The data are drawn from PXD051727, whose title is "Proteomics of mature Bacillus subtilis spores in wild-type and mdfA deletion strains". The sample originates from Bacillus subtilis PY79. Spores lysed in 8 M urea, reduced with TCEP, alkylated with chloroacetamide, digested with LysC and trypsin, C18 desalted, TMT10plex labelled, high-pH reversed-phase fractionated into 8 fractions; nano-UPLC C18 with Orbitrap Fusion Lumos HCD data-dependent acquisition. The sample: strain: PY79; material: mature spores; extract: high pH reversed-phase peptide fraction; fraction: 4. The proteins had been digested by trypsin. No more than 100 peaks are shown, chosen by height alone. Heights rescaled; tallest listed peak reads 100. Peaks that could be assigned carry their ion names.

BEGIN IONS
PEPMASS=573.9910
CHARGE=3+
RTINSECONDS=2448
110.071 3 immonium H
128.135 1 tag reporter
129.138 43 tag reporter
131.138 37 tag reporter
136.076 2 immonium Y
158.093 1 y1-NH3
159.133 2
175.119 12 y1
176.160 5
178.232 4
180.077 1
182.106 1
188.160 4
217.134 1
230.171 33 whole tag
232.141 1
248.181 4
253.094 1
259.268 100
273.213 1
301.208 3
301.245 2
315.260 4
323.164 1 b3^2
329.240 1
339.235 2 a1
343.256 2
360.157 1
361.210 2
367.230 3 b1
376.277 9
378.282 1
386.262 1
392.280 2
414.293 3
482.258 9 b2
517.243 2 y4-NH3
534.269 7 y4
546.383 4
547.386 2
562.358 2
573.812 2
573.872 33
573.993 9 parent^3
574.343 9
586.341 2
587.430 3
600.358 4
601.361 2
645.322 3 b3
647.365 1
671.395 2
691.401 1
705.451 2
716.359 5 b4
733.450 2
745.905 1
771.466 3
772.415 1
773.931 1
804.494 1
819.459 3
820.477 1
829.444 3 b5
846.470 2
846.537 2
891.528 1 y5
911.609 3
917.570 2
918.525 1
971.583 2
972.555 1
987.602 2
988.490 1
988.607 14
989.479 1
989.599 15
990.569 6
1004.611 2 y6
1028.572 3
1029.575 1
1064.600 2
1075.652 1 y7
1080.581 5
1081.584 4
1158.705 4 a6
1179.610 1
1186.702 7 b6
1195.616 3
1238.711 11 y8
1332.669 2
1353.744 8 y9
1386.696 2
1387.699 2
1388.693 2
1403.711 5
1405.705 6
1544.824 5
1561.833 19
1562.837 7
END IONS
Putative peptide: [TMT6plex]-HDYALK[TMT6plex]PFDR (0.99)
PTMs: a TMT 6/10/11-plex tag on the N-terminus and a TMT 6/10/11-plex tag on K6
Cleavages seen: 7 of 9
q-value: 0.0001
From protein: Phosphopentomutase (drm, P46353)
Species: Bacillus subtilis
Precursor neutral mass: 1718.951 Da